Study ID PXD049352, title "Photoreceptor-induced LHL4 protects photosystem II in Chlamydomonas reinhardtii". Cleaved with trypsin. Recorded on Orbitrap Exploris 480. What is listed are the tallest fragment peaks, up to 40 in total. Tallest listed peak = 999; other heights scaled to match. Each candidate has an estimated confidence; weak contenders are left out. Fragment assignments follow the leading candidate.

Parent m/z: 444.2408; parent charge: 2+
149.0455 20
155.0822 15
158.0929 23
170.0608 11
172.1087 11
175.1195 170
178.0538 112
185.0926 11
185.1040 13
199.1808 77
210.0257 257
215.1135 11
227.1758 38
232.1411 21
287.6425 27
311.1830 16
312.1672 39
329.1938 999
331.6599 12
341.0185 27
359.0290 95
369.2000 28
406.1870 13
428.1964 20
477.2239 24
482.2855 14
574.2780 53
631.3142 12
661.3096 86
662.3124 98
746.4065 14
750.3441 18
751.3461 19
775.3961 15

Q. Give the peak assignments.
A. {"175.1195": "y1", "661.3096": "y6", "199.1808": "a2", "574.2780": "y5", "227.1758": "b2", "287.6425": "y5²⁺", "477.2239": "y4", "158.0929": "y1-NH3", "406.1870": "y3"}

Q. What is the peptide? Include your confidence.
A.
1. LLSPAC(cam)AR, 99%

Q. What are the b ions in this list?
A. b2.

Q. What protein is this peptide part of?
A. Golgi apparatus protein 1 (CHLRE_12g512000v5, A0A2K3D2H8), residues 990 to 997.